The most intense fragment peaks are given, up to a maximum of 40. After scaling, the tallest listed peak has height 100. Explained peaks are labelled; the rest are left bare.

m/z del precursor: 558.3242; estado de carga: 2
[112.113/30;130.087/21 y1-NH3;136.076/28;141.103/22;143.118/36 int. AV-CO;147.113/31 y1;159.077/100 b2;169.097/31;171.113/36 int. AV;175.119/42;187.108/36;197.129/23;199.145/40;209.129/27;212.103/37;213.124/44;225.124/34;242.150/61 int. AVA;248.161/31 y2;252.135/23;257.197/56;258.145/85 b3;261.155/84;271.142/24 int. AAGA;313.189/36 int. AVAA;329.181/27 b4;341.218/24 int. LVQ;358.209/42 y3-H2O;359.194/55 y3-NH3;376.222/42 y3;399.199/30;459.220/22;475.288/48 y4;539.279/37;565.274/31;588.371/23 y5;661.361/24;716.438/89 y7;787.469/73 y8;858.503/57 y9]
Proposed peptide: SAVAAGALVQTK
Certainty: near certain, 99%
Molecular formula: C48H86N14O16; Intensity explained: 57%; Bond coverage: 9 of 11; From protein: Histone, putative (IscW_ISCW012234, B7QDV1); Protein's organism: Ixodes scapularis

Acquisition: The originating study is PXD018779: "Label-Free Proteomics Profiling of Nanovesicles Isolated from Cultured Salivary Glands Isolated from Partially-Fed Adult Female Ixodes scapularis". Species of origin: Ixodes scapularis. Experimental condition: material: salivary gland extracellular vesicles; time: partially fed adult female, 24 hours ex vivo culture; medium: L15C300 vesicle-free medium; extract: sucrose gradient vesicle fraction. Proteins were proteolysed with trypsin. Source instrument: Q Exactive HF.